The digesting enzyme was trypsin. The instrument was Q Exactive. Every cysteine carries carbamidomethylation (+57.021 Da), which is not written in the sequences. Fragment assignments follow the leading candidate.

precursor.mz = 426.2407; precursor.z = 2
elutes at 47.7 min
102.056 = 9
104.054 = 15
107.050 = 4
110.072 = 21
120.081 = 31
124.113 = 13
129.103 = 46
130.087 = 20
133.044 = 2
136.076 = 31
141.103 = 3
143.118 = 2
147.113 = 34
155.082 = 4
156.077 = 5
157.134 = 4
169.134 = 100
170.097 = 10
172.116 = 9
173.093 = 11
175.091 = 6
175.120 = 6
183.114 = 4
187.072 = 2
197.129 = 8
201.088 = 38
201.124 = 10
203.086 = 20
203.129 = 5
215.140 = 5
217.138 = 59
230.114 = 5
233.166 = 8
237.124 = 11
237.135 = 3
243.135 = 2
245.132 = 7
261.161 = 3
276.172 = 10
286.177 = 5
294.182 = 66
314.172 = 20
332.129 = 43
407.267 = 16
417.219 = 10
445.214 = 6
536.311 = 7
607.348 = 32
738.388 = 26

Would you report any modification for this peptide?
No modification to report.

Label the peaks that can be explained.
y1 +K 147.113, y2 +F 294.182, y3 +I 407.267, y4 +E 536.311, y5 +A 607.348, y6 +M 738.388, b2 +IM 245.132, b4 +AE 445.214, y1-H2O 129.103, y1-NH3 130.087, y2-H2O 276.172, a2 217.138, a4 417.219, internal AEI 314.172, internal MAE 332.129, immonium E 102.056, immonium M 104.054, immonium F 120.081

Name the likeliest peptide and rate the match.
IMAEIFK [almost certain]

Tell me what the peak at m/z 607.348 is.
Assignment for m/z 607.348: y5, i.e. the last 5 residues (AEIFK), charge 1+.

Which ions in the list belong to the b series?
b2 and b4.